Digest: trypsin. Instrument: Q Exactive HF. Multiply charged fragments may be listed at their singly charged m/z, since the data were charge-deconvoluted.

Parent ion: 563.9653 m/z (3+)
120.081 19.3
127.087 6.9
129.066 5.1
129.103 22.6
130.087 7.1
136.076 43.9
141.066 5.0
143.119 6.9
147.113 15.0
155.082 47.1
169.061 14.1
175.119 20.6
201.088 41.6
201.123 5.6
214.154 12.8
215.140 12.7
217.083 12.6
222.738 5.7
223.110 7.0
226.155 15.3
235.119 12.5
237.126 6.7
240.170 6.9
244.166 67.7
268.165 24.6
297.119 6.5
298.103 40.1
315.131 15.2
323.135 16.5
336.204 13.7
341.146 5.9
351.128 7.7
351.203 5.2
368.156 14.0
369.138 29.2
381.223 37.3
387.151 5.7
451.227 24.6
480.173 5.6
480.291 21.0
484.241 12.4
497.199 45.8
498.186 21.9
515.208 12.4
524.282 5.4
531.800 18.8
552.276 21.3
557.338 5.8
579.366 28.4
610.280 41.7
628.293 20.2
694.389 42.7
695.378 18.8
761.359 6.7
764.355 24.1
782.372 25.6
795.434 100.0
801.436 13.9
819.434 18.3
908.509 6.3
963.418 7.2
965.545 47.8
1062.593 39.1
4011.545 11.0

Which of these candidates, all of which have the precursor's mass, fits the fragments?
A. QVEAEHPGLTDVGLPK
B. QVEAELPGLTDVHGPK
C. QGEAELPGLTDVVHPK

Candidate C: QGEAELPGLTDVVHPK. How many b and y ions does each candidate match? 2 for A, 2 for B and 15 for C.

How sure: 99%
Peaks accounted for:
795.434: y7+
244.166: y2+
965.545: y9+
155.082: int(PG)
497.199: b5-H2O+
694.389: y6+
610.280: b6-H2O+
201.088: int(EA)
298.103: b3-NH3+
1062.593: y10+
381.223: y3+
369.138: b4-NH3+
579.366: y5+
782.372: b8+
451.227: int(DVVH)
268.165: int(LPG)
764.355: b8-H2O+
129.103: y1-H2O+
498.186: b5-NH3+
480.291: y4+
628.293: b6+
531.800: y10++
226.155: y2-H2O+
315.131: b3+
147.113: y1+
169.061: b2-NH3+
368.156: b4-H2O+
336.204: int(VVH)
215.140: int(LT)
217.083: int(TD)
235.119: int(HP)
484.241: int(PGLTD)
515.208: b5+
130.087: y1-NH3+
127.087: int(PG-CO)
297.119: b3-H2O+
908.509: y8+
387.151: int(GEAE)